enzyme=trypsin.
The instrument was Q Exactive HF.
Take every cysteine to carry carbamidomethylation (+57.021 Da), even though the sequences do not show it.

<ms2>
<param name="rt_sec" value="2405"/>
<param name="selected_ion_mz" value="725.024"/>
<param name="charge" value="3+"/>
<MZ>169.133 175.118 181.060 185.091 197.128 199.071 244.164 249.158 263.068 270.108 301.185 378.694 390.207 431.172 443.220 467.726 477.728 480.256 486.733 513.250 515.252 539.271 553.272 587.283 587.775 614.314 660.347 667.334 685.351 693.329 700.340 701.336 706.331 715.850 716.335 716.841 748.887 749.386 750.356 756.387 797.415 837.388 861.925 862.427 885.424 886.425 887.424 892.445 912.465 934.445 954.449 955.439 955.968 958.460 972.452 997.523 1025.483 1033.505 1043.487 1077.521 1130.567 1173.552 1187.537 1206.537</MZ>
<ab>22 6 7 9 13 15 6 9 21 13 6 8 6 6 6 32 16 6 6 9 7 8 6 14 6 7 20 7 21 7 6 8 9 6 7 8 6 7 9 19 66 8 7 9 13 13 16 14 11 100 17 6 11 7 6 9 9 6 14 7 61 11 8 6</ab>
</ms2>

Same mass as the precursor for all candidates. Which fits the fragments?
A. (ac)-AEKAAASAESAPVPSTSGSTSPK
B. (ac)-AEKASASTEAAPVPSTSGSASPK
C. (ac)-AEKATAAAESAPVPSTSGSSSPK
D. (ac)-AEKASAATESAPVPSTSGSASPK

The answer is C.

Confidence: almost certain, 99%
Peak identities: [(169.133, "int. PV-28"), (185.091, "int. PS"), (197.128, "int. PV"), (244.164, "y2"), (301.185, "int. KAT"), (378.694, "b8^2+"), (443.220, "b9^2+"), (467.726, "y10^2+"), (477.728, "b10-18^2+"), (486.733, "b10^2+"), (513.250, "b11-18^2+"), (614.314, "b6"), (667.334, "b7-18"), (685.351, "b7"), (700.340, "y15-18^2+"), (750.356, "y8"), (756.387, "b8"), (837.388, "y9"), (885.424, "b9"), (886.425, "b9 isotope"), (934.445, "y10"), (954.449, "b10-18"), (955.439, "b10-17"), (972.452, "b10"), (1025.483, "b11-18"), (1033.505, "y11"), (1043.487, "b11"), (1130.567, "y12")]